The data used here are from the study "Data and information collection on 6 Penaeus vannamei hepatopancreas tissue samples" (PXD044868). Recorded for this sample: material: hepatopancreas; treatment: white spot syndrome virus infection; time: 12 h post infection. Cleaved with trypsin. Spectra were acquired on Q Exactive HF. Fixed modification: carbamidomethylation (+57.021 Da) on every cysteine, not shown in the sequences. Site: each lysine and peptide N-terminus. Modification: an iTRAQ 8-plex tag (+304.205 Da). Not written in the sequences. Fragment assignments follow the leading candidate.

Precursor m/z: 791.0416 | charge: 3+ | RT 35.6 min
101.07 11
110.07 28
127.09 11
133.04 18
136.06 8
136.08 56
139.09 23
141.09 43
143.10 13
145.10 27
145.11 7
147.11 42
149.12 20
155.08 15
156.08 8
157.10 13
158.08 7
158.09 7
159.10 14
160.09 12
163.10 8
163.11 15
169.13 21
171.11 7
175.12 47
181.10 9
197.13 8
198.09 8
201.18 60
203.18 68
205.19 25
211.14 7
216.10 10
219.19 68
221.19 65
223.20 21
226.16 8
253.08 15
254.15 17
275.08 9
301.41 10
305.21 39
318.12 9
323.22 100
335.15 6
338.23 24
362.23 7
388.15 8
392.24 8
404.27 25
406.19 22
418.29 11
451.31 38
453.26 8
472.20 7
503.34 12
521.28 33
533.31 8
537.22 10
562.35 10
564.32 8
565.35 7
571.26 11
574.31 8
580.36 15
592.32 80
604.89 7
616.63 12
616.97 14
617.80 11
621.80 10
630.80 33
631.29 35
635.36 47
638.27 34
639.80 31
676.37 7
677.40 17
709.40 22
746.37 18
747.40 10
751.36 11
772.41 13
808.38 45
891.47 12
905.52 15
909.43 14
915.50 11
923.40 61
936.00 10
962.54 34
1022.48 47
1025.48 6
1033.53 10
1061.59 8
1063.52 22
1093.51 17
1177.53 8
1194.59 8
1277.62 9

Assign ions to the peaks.
y1	175.12
y2	335.15
y3	406.19
y4	537.22
y5	638.27
y6	751.36
y7	808.38
y8	923.40
y9	1022.48
y10	1093.51
b1	392.24
b2	521.28
b3	592.32
b6	891.47
b8	1063.52
y1-NH3	158.09
y2-NH3	318.12
y11-NH3	1177.53
b3-H2O	574.31
b5-H2O	772.41
a3	564.32
internal TGDN	388.15
internal PTTGD	472.20
imm. C(cam)	133.04

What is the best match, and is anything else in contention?
SEAPTTGDNTAVN(deam)GLTMACR (prob. 99%)

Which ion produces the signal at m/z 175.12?
The peak at m/z 175.12 is the ion y1, which here means the last residue (R), charge 1+.